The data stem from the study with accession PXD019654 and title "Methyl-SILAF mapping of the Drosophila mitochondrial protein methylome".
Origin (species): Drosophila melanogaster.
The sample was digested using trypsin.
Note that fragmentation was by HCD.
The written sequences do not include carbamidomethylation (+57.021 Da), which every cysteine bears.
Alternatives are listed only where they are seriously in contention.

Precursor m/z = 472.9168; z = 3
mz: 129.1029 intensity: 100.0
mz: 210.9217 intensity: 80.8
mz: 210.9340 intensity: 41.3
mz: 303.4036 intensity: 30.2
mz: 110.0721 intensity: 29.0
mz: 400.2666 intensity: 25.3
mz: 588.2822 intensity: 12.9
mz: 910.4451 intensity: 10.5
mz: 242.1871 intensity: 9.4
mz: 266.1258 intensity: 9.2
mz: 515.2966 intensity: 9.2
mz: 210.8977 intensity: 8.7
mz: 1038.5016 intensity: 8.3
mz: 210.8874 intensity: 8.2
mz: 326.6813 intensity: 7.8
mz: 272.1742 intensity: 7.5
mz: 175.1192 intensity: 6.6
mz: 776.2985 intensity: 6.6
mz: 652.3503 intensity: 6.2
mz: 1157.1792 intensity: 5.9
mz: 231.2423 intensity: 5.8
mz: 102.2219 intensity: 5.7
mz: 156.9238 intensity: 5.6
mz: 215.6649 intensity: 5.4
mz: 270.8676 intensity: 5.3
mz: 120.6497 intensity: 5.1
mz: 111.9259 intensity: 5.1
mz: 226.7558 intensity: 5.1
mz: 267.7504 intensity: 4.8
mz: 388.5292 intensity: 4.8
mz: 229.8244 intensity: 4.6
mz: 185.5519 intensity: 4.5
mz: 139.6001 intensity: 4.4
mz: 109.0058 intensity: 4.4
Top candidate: LKHQEEHDKPR (near certain, 99%)
Mods: none
Molecular formula: C60H97N21O19
Mass error: +1.1 ppm
Bonds covered: 8 of 10
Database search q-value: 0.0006
Protein match: Levy, isoform A (levy, Q9W1N3)
Protein positions: 59-69
Precursor neutral mass: 1415.729 Da
Peptide ends: one end was not made by the enzyme
Matched peaks:
mz: 129.1029 intensity: 100.0 annotation: none
mz: 210.9217 intensity: 80.8 annotation: none
mz: 210.9340 intensity: 41.3 annotation: none
mz: 303.4036 intensity: 30.2 annotation: none
mz: 110.0721 intensity: 29.0 annotation: imm(H)
mz: 400.2666 intensity: 25.3 annotation: y3
mz: 588.2822 intensity: 12.9 annotation: y9(2+)
mz: 910.4451 intensity: 10.5 annotation: y7
mz: 242.1871 intensity: 9.4 annotation: b2
mz: 266.1258 intensity: 9.2 annotation: none
mz: 515.2966 intensity: 9.2 annotation: y4
mz: 210.8977 intensity: 8.7 annotation: none
mz: 1038.5016 intensity: 8.3 annotation: y8
mz: 210.8874 intensity: 8.2 annotation: none
mz: 326.6813 intensity: 7.8 annotation: y5(2+)
mz: 272.1742 intensity: 7.5 annotation: y2
mz: 175.1192 intensity: 6.6 annotation: y1
mz: 776.2985 intensity: 6.6 annotation: none
mz: 652.3503 intensity: 6.2 annotation: y5
mz: 1157.1792 intensity: 5.9 annotation: none
mz: 231.2423 intensity: 5.8 annotation: none
mz: 102.2219 intensity: 5.7 annotation: none
mz: 156.9238 intensity: 5.6 annotation: none
mz: 215.6649 intensity: 5.4 annotation: none
mz: 270.8676 intensity: 5.3 annotation: none
mz: 120.6497 intensity: 5.1 annotation: none
mz: 111.9259 intensity: 5.1 annotation: none
mz: 226.7558 intensity: 5.1 annotation: none
mz: 267.7504 intensity: 4.8 annotation: none
mz: 388.5292 intensity: 4.8 annotation: none
mz: 229.8244 intensity: 4.6 annotation: none
mz: 185.5519 intensity: 4.5 annotation: none
mz: 139.6001 intensity: 4.4 annotation: none
mz: 109.0058 intensity: 4.4 annotation: none